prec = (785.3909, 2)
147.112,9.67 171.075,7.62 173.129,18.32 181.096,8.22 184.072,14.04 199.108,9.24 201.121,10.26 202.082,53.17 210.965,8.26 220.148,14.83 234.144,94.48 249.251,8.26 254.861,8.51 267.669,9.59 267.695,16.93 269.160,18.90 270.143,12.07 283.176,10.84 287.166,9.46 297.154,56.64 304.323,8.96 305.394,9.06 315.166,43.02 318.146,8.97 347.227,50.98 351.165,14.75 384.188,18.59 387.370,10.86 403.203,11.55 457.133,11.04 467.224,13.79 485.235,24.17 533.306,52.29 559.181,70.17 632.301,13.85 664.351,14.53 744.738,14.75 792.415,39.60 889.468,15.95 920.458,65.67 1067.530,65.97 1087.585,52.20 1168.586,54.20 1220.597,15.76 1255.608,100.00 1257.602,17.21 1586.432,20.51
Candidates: {"[Carbamyl]-ASLSTFQQMWISK": 0.99}
Modified residues: carbamylation on the N-terminus | Chemical formula: C70H108N18O21S | Calculated mass: 1568.7657 Da | Precursor error: +1.0 ppm | Share of listed intensity explained: 61% | Bonds covered: 10 of 12 | Precursor neutral mass: 1568.767 Da | Residues whose order the peaks leave open: A1-S2
Peak labels:
* 147.112 = y1
* 173.129 = int(SL-CO)
* 184.072 = b2-H2O
* 201.121 = int(SL)
* 202.082 = b2
* 234.144 = y2
* 297.154 = b3-H2O
* 315.166 = b3
* 347.227 = y3
* 384.188 = b4-H2O
* 485.235 = b5-H2O
* 533.306 = y4
* 632.301 = b6-H2O
* 664.351 = y5
* 920.458 = y7
* 1067.530 = y8
* 1168.586 = y9
* 1255.608 = y10

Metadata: Organism: Homo sapiens. Conditions of this sample: strain: NB4; material: cells; medium: RPMI-1640; method: label-free nanoLC-MS/MS, Q Exactive, Top10 HCD. Fragmentation = HCD.